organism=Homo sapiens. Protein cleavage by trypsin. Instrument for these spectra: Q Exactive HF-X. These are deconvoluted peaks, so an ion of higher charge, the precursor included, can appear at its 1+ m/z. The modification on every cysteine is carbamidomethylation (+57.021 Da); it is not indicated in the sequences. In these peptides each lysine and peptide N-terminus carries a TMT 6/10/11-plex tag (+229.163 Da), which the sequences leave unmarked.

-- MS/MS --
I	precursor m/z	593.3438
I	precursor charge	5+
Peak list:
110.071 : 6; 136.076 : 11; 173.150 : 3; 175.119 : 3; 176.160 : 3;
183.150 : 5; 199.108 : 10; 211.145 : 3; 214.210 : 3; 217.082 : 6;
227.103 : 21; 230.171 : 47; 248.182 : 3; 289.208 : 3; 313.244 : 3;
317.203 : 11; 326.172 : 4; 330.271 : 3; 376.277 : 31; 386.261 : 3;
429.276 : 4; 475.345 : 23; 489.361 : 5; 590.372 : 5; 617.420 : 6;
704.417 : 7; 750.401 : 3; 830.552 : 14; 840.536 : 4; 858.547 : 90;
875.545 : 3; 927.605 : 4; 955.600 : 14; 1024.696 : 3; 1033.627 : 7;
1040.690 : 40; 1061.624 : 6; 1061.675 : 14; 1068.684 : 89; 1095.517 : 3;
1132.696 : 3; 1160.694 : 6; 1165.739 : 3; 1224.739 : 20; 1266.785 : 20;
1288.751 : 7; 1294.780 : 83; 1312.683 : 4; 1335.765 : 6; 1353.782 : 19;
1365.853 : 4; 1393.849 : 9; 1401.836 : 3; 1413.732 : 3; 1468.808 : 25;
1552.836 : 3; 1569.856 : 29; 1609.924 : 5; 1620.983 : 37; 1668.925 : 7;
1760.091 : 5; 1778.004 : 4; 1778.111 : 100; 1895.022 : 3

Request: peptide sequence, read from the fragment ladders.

Since the precursor at m/z 593.3438 has charge 5+, its neutral mass is 2961.683 Da.

Stepping through the y ions from the C-terminus, beginning from water plus a proton (19.018):
y1 376.277: +357.259 = K(+229.16)
y2 475.345: +99.068 = V
y3 590.372: +115.027 = D
y4 704.417: +114.045 = N
y5 1061.675: +357.258 = K(+229.16)
y6 1224.739: +163.064 = Y
y7 1353.782: +129.043 = E
y8 1468.808: +115.026 = D
y9 1569.856: +101.048 = T
y10 1668.925: +99.069 = V
y12 1895.022: +226.097 = a gap that may be E + P (this step gives no order)
The gap from the last y ion to the whole peptide (MH+) is 1067.67, which corresponds to a gap (residues unknown)

In the b series, reading runs from the N-terminus and begins at a proton (1.007):
b1 317.203: +316.196 = S with the terminal +229.16
b? 858.547: +541.344 = a gap (residues unknown)
b? 955.600: +97.053 = P
b? 1068.684: +113.084 = L/I
b? 1165.739: +97.055 = P
b? 1294.780: +129.041 = E
b? 1393.849: +99.069 = V
b? 1609.924: +216.075 = a gap that may be D + T, or E + S (this step gives no order)

These steps get as far as S[541.344 Da]PLPEVTDEYKNDVK, leaving the gaps open. Leu and Ile weigh the same, so both are written L.

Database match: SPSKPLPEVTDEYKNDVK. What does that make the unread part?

541.344: PSK[TMT6plex], 541.343 by calculation
Peptide mass: 2961.683 Da (calculated).

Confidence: 99%
Assigned peaks: [(376.28, "y1+"), (475.35, "y2+"), (590.37, "y3+"), (704.42, "y4+"), (1061.68, "y5+"), (1224.74, "y6+"), (1353.78, "y7+"), (1468.81, "y8+"), (1569.86, "y9+"), (1668.93, "y10+"), (1895.02, "y12+"), (317.20, "b1+"), (858.55, "b4+"), (955.60, "b5+"), (1068.68, "b6+"), (1165.74, "b7+"), (1294.78, "b8+"), (1393.85, "b9+"), (1609.92, "b11+"), (1335.77, "y7-H2O+"), (1552.84, "y9-NH3+"), (840.54, "b4-H2O+"), (289.21, "a1+"), (386.26, "a2+"), (830.55, "a4+"), (927.61, "a5+"), (1040.69, "a6+"), (1266.79, "a8+"), (1365.85, "a9+"), (183.15, "PL-CO internal"), (199.11, "PE-CO internal"), (211.15, "PL internal"), (217.08, "TD internal"), (227.10, "PE internal"), (326.17, "PEV internal"), (750.40, "YKND internal"), (136.08, "imm. Y"), (230.17, "intact tag")]